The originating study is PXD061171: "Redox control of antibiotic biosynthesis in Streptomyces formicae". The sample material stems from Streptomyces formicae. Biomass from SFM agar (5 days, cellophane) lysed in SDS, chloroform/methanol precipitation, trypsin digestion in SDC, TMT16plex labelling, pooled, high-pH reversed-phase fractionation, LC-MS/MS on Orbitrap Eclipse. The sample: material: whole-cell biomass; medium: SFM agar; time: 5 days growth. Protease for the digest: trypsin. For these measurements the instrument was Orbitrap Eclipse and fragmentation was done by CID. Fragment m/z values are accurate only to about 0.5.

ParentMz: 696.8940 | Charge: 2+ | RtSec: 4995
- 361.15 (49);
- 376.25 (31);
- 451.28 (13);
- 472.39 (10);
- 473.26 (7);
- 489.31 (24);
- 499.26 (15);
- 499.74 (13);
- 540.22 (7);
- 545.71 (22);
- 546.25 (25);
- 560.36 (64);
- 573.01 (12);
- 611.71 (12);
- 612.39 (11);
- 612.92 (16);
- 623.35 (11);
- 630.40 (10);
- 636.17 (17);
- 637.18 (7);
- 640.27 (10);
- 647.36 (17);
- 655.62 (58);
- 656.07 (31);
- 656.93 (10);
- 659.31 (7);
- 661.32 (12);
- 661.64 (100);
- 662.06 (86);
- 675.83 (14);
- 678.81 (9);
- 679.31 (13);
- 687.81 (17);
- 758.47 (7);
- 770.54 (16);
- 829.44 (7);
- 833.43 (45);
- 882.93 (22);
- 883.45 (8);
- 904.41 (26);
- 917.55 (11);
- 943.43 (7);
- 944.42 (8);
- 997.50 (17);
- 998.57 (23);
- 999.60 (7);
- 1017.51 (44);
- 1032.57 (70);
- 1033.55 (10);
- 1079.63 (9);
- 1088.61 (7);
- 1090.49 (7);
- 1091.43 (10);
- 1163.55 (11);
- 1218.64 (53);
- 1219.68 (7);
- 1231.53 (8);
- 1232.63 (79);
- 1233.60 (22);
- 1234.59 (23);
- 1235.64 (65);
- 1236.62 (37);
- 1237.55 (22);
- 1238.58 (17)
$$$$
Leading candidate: (tmtpro)-ALAPLFDADR (confidence 99%)
Mods: a TMTpro tag on the N-terminus
Theoretical neutral mass: 1391.7734 Da
Precursor error: +0.1 ppm
Matched intensity: 33%
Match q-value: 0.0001
Assigned peaks:
* 361.15 = y_3
* 376.25 = b_1
* 489.31 = b_2
* 560.36 = b_3
* 623.35 = y_5
* 687.81 = p-H2O²⁺
* 770.54 = b_5
* 833.43 = y_7
* 904.41 = y_8
* 917.55 = b_6
* 1017.51 = y_9
* 1032.57 = b_7
* 1033.55 = b_7 13C
* 1218.64 = b_9
* 1219.68 = b_9 13C